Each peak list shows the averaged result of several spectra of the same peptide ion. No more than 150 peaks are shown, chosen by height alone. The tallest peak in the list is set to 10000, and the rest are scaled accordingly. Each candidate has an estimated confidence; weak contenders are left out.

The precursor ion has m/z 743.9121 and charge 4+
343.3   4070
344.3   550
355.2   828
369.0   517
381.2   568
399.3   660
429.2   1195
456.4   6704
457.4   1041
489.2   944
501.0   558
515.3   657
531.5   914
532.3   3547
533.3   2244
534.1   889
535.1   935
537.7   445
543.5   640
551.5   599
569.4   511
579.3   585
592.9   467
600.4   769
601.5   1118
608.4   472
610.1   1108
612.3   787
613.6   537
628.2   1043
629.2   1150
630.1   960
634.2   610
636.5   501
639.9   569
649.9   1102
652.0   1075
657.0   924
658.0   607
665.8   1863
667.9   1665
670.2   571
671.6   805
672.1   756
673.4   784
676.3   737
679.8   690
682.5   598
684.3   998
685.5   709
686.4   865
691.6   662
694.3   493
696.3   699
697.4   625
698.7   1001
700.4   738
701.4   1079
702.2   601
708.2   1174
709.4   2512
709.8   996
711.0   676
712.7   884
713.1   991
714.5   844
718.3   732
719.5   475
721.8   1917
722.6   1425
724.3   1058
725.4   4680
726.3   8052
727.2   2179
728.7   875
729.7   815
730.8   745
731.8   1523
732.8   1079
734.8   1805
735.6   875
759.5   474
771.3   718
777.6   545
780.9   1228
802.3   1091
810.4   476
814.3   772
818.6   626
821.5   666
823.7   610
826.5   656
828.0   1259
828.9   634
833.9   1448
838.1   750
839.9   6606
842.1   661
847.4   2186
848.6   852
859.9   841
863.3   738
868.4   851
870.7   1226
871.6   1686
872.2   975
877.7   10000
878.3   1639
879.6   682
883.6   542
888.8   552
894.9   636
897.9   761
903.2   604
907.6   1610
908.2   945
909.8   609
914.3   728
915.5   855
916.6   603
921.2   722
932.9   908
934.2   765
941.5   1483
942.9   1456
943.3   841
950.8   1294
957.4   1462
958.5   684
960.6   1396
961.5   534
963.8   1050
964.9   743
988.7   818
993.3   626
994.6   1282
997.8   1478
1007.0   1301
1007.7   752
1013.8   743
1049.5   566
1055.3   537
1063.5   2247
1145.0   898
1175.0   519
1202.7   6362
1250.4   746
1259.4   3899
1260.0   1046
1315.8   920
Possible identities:
* AVDQSVLLMKPETELSASLIYDLLPVK [very strong]
Chemical formula: C135H226N30O42S
Share of listed intensity explained: 23%
Protein's organism: Rattus norvegicus
Stretches of unproven order: A1-V6, K10-T13, E14-L15, A17-S18, P25-K27
Fragment matches:
mz,ion
343.3,y_3
456.4,y_4
457.4,y_4 M+1
569.4,y_5
600.4,b_6
684.3,y_6
780.9,y_14^2
826.5,b_8
828.0,b_15^2
847.4,y_7
848.6,y_7 M+1
871.6,b_16^2
950.8,b_18^2
957.4,b_9
958.5,b_9 M+1
960.6,y_8
961.5,y_8 M+1
1007.0,b_19^2
1063.5,b_20^2
1145.0,b_21^2
1202.7,b_22^2
1259.4,b_23^2
1315.8,b_24^2

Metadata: The material is from Rattus norvegicus. Fragmentation mode: CID. Fragment m/z values are accurate only to about 0.5.